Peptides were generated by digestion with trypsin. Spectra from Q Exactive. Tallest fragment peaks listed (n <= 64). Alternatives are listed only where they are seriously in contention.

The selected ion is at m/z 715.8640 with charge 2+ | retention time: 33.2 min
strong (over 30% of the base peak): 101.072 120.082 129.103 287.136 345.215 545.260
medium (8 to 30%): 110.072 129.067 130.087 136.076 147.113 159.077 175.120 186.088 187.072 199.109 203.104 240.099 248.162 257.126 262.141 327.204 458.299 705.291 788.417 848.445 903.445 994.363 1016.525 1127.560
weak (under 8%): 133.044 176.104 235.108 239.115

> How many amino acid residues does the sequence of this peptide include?
It contains 13 residues.

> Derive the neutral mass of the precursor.
The value is 1429.713 Da, the product of (m/z − 1.00728) and 2.

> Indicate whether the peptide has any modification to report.
None.

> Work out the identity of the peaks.
imm. Q (101.072) | y1-H2O (129.103) | y1-NH3 (130.087) | y1 (147.113) | b2 (159.077) | y2 (248.162) | b3 (287.136) | y3-H2O (327.204) | y3 (345.215) | y4 (458.299) | y7 (788.417) | y8 (903.445) | y9 (1016.525) | y10-NH3 (1127.560)

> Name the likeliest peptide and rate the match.
TGQQLDSDQLPTK
Conf.: 0.99

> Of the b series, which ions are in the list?
b2 and b3.